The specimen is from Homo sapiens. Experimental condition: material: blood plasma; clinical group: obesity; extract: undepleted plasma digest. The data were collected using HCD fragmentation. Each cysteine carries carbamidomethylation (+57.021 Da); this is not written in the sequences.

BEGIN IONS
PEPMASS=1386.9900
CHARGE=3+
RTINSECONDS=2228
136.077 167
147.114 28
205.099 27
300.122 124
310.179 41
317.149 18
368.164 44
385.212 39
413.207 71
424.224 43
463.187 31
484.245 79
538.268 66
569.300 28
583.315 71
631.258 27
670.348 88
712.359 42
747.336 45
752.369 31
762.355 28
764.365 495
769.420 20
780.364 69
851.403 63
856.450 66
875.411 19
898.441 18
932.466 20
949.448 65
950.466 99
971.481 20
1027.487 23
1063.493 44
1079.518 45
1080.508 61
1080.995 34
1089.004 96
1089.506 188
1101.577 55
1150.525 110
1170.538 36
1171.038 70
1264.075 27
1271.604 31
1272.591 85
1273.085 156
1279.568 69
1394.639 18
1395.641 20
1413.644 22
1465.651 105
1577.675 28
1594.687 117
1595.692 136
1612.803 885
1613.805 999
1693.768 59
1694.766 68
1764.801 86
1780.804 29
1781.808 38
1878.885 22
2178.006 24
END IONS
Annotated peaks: Imm-Y at 136.08 | y1 at 147.11 | PSD internal at 300.12 | y2 at 310.18 | GFY internal at 368.16 | PSDI internal at 413.21 | y3 at 424.22 | YPSD internal at 463.19 | PSDIA internal at 484.25 | y4 at 538.27 | b5-H2O at 569.30 | PSDIAV internal at 583.32 | y6-NH3 at 747.34 | y6 at 764.37 | y8 at 949.45 | y9 at 1063.49 | y19^2+ at 1089.00 | y19^2+ M+1 at 1089.51 | y10 at 1150.53 | y20^2+ at 1170.54 | y20^2+ M+1 at 1171.04 | y22-NH3^2+ at 1264.08 | y22^2+ at 1272.59 | y22^2+ M+1 at 1273.09 | y11 at 1279.57 | y12 at 1465.65 | y13-NH3 at 1577.68 | y13 at 1594.69 | y13 M+1 at 1595.69 | y14 at 1693.77 | y14 M+1 at 1694.77 | y15 at 1764.80
Top candidate: ELTKN(deam)QVSLTCLVKGFYPSDIAVEWESNGQPENNYK
Certainty: 0.50
Competing matches: ELTKNQVSLTCLVKGFYPSDIAVEWESNGQPENNYK picked at isotope +1 (0.30); ELTKNQ(deam)VSLTCLVKGFYPSDIAVEWESNGQPENNYK (0.10)
Measured neutral mass: 4157.948 Da